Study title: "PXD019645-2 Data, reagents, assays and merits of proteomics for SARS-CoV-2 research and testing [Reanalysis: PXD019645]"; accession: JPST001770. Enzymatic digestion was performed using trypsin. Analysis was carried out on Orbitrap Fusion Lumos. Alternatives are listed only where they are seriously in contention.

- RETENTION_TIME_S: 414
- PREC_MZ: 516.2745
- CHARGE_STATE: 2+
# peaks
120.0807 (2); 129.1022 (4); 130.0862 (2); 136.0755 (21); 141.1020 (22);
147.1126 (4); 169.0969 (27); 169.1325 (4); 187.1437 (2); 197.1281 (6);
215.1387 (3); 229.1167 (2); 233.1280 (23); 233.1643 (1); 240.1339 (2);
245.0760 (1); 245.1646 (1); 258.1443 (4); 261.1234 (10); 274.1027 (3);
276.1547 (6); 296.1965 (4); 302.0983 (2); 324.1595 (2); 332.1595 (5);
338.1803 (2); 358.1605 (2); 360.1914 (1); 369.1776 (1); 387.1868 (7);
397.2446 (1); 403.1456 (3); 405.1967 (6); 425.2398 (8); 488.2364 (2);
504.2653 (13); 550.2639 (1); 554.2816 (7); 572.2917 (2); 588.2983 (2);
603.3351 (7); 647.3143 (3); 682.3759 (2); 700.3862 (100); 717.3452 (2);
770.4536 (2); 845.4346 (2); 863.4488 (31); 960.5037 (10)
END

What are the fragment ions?
147.1126 → y1
276.1547 → y2
405.1967 → y3
504.2653 → y4
603.3351 → y5
700.3862 → y6
863.4488 → y7
960.5037 → y8
169.0969 → b2
332.1595 → b3
129.1022 → y1-H2O
130.0862 → y1-NH3
258.1443 → y2-H2O
387.1868 → y3-H2O
682.3759 → y6-H2O
845.4346 → y7-H2O
141.1020 → a2
169.1325 → int(PV-CO)
197.1281 → int(PV)
229.1167 → int(VE)
233.1280 → int(PY-CO)
261.1234 → int(PY)
296.1965 → int(PVV)
358.1605 → int(VEE)
360.1914 → int(YPV)
425.2398 → int(PVVE)
554.2816 → int(PVVEE)
136.0755 → Imm-Y

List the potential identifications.
APYPVVEEK
Reliability: very high
Also possible: none